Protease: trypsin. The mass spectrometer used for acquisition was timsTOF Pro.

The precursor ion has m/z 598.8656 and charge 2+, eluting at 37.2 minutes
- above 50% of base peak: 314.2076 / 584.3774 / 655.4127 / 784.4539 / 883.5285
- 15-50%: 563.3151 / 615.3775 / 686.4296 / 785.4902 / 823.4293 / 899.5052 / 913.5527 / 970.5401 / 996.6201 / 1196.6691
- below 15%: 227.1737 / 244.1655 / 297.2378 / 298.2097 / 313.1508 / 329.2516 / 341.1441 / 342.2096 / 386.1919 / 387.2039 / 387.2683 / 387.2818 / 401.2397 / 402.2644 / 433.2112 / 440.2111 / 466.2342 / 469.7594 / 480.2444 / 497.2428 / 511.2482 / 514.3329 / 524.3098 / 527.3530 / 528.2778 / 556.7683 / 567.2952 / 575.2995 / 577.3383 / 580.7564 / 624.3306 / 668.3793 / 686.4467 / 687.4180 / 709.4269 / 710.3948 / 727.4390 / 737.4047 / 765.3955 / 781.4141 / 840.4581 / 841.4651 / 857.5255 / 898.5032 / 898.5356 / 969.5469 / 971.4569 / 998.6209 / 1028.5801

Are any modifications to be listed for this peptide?
No.

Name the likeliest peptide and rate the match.
SLIVEAGGPIIK (very strong, 99%)

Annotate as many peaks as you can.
{"527.3530": "y5", "584.3774": "y6", "655.4127": "y7", "784.4539": "y8", "883.5285": "y9", "996.6201": "y10", "314.2076": "b3", "524.3098": "b5-H2O", "227.1737": "int(LI)"}

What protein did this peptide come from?
OAR protein (CCNA_00974, A0A0H3C6X0), residues 306 to 317.